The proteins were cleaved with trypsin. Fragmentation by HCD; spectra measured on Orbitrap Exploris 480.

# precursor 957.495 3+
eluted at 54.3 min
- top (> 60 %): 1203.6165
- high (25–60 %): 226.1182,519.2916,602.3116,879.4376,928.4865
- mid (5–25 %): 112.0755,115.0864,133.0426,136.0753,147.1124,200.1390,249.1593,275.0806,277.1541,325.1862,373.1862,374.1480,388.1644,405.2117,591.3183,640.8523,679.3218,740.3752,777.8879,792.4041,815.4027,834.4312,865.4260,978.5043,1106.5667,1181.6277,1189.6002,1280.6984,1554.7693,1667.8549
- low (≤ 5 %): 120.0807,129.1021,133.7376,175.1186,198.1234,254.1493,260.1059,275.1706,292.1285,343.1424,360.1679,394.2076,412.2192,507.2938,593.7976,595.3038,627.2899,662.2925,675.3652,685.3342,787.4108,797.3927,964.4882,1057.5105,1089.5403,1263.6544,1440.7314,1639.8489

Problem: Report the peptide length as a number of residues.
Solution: Length: 24 residues.

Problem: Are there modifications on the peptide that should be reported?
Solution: Yes, it carries carbamidomethylation on C12 and carbamidomethylation on C20.

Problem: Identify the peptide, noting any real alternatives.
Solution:
- IYQTATHLPRVC[Carbamidomethyl]NIPQVSIC[Carbamidomethyl]PFQK, almost certain

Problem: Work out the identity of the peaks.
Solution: {"120.0807": "immonium F", "129.1021": "y1-H2O+", "133.0426": "immonium C(cam)", "136.0753": "immonium Y", "147.1124": "y1+", "198.1234": "int. PQ-CO", "226.1182": "int. PQ", "249.1593": "a2+", "260.1059": "int. VC[Carbamidomethyl]", "275.0806": "int. C[Carbamidomethyl]N", "275.1706": "y2+", "277.1541": "b2+", "292.1285": "int. YQ", "325.1862": "int. NIP", "373.1862": "int. PFQ", "374.1480": "int. VC[Carbamidomethyl]N", "388.1644": "int. C[Carbamidomethyl]NI", "405.2117": "b3+", "412.2192": "int. PQVS", "519.2916": "y4+", "591.3183": "b10++", "593.7976": "y10-NH3++", "602.3116": "y10++", "640.8523": "b11++", "662.2925": "y5-NH3+", "679.3218": "y5+", "685.3342": "int. PQVSIC[Carbamidomethyl]", "777.8879": "b13++", "787.4108": "a7+", "792.4041": "y6+", "797.3927": "b7-H2O+", "815.4027": "b7+", "834.4312": "b14++", "879.4376": "y7+", "928.4865": "b8+", "978.5043": "y8+", "1089.5403": "y9-NH3+", "1106.5667": "y9+", "1181.6277": "b10+", "1203.6165": "y10+", "1280.6984": "b11+", "1440.7314": "b12+", "1554.7693": "b13+", "1667.8549": "b14+"}